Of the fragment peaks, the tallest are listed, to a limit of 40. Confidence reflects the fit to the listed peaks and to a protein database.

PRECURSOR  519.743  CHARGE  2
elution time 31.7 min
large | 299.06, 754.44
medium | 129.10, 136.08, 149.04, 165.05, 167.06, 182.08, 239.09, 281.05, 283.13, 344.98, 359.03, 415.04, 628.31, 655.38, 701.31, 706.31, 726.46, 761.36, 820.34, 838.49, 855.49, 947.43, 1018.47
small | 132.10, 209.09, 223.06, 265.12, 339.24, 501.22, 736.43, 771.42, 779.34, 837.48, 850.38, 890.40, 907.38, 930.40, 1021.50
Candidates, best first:
* KFDEGENSL [0.90]
PTMs: none; Molecular formula: C44H67N11O18; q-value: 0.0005; Source protein: Membrane-bound glycerophospholipid O-acyltransferase 2 (MBOAT2, Q6ZWT7); Position in protein: 485-493; Order not shown by the fragments: K1-E6
Identified fragments: 132.10 -> y1; 501.22 -> y5-H2O; 706.31 -> b6; 820.34 -> b7; 907.38 -> b8

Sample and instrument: Sample from Homo sapiens. The sample: strain: C1R.B*35:01; material: B-lymphoblastoid cells; genotype: transfected with HLA-B*35:01; treatment: uninfected; extract: HLA class I peptides immunopurified with W6/32 antibody; fraction: pool 2. The analysis was done without digesting the sample with a protease. The mass spectrometer used for acquisition was Q Exactive.